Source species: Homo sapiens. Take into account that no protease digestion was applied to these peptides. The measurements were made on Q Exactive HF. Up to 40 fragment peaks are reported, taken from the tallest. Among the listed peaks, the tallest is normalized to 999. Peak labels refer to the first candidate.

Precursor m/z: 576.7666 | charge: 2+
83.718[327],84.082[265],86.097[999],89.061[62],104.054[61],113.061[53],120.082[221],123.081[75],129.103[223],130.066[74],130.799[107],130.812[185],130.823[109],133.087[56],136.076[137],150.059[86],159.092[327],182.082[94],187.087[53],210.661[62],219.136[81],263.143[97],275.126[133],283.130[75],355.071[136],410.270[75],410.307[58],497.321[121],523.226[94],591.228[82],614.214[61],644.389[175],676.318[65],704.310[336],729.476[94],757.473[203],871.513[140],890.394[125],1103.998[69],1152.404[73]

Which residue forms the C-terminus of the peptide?
The residue is methionine (M).

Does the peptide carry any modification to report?
No modification to report.

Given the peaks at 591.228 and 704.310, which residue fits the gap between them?
Observed difference: 113.082. Matching residue: leucine or isoleucine (L/I). Residue mass: 113.084.

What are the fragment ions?
y1 +M (150.059) | y2 +I (263.143) | b2 +HH (275.126) | b5 +SND (591.228) | b6 +I (704.310) | b7 +W (890.394) | a6 (676.318) | imm. L/I (86.097) | imm. M (104.054) | imm. W (159.092)

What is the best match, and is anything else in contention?
HHSNDIWIM
Match confidence: 0.99

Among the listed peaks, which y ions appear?
y1 and y2.

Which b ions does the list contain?
b2, b5, b6 and b7.

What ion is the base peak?
The ion imm. L/I gives the peak at m/z 86.097; it corresponds to the immonium ion of leucine or isoleucine.